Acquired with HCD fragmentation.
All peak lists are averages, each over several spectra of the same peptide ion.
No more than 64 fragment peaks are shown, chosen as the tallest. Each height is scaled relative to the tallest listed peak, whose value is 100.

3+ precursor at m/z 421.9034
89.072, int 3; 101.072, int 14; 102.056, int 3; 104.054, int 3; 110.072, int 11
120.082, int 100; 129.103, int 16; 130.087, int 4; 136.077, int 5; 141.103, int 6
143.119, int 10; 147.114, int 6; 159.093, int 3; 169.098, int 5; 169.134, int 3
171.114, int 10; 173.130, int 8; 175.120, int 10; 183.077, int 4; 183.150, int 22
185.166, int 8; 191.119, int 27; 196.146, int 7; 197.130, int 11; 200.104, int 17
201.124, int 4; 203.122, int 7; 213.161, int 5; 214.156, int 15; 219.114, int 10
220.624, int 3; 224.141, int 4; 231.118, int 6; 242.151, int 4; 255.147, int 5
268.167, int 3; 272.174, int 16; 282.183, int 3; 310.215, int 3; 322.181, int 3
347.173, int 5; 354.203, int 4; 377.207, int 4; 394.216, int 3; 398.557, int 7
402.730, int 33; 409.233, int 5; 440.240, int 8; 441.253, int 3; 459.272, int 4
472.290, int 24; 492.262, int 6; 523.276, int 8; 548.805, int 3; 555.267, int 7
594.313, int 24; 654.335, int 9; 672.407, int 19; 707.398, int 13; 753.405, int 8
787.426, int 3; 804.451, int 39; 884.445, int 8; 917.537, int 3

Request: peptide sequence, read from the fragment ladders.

With m/z 421.9034 and charge 3+, the precursor has a neutral mass of 1262.688 Da.

y-ion ladder, read starting at the C-terminus, from H2O plus a proton (19.018):
y1 175.120: +156.102 = R
y2 272.174: +97.054 = P
y3 409.233: +137.059 = H
y4 523.276: +114.043 = N
y5 594.313: +71.037 = A
y6 707.398: +113.085 = L/I
y7 804.451: +97.053 = P
y8 917.537: +113.086 = L/I
Remainder from the last y ion to MH+: 346.16 = unidentified residues

b-ion series, N-terminus onward, starting at 1.007 (a proton):
b2 219.114: +218.107 = a mass that would fit A + F
b3 347.173: +128.059 = Q

The steps fix {218.107}QLPLANHPR, where a mass stands for residues that they leave open. Any L could be I.

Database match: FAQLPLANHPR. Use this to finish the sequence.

Gap 218.107 -> FA (218.106)
Total: 1262.688 Da calculated, 1262.688 Da from the precursor.

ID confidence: very high
Assignments: {"Q immonium": 101.07, "H immonium": 110.07, "F immonium": 120.08, "y1": 175.12, "a2": 191.12, "internal AQ": 200.10, "internal QL-CO": 214.16, "b2": 219.11, "internal QL": 242.15, "y2-NH3": 255.15, "y2": 272.17, "internal PLA": 282.18, "b3": 347.17, "y6 2+": 354.20, "y7-NH3 2+": 394.22, "y7 2+": 402.73, "y3": 409.23, "y8 2+": 459.27, "y4": 523.28, "y5": 594.31, "y6": 707.40, "y7-NH3": 787.43, "y7": 804.45, "y8": 917.54}